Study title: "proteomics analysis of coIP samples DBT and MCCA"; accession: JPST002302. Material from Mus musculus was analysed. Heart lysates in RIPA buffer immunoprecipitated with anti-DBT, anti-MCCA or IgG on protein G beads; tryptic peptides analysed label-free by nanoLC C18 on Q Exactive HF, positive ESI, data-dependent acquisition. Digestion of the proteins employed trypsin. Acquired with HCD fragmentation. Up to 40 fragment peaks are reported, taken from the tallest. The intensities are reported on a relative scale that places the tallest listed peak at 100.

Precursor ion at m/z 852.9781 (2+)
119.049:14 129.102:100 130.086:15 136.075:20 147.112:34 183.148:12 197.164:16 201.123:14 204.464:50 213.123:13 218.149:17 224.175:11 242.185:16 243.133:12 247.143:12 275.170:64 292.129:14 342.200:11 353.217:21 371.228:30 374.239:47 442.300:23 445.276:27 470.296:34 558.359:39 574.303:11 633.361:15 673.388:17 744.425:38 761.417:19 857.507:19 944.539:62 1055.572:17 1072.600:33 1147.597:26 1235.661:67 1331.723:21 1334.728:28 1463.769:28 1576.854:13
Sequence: KLEVYQSIADLAVGAK
Assignment confidence: 99%
Other contenders: none found
Chemical formula: C77H129N19O24 | Calculated monoisotopic mass: 1703.9458 Da | Share of listed intensity explained: 89% | Cleavages seen: 15 of 15 | From protein: Myosin-binding protein C, cardiac-type (Mybpc3, O70468) | Protein positions: 540-555
Peak assignments:
119.049 14 ?
129.102 100 y1-H2O
130.086 15 y1-NH3
136.075 20 imm. Y
147.112 34 y1
183.148 12 ?
197.164 16 ?
201.123 14 y2-NH3
204.464 50 ?
213.123 13 ?
218.149 17 y2
224.175 11 b2-H2O
242.185 16 b2
243.133 12 internal-LE
247.143 12 ?
275.170 64 y3
292.129 14 internal-YQ
342.200 11 internal-LEV
353.217 21 b3-H2O
371.228 30 b3
374.239 47 y4
442.300 23 a4
445.276 27 y5
470.296 34 b4
558.359 39 y6
574.303 11 b10²⁺
633.361 15 b5
673.388 17 y7
744.425 38 y8
761.417 19 b6
857.507 19 y9
944.539 62 y10
1055.572 17 y11-NH3
1072.600 33 y11
1147.597 26 b10
1235.661 67 y12
1331.723 21 b12
1334.728 28 y13
1463.769 28 y14
1576.854 13 y15